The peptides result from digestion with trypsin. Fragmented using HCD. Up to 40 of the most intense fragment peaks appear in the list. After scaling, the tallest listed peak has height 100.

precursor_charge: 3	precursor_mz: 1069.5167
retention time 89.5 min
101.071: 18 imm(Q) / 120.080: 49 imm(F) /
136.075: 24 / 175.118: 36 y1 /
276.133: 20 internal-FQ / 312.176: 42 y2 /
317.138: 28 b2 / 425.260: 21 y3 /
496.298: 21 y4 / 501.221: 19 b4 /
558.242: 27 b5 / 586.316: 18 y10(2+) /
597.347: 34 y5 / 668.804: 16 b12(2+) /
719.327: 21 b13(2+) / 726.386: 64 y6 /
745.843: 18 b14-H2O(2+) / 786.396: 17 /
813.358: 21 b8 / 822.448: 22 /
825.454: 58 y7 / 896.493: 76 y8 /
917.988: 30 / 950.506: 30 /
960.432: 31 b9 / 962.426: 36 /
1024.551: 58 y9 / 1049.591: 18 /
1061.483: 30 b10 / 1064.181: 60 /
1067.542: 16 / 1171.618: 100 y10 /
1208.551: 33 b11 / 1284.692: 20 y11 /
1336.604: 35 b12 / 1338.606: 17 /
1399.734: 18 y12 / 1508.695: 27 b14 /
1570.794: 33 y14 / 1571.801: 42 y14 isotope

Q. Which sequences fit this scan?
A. RC(+57.02)PSGPGTFTFQTAQGNDIFQAVETAIHR
Posterior probability: 99%

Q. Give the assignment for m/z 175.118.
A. m/z 175.118 is assigned as y1, that is, the last residue (R), charge 1+.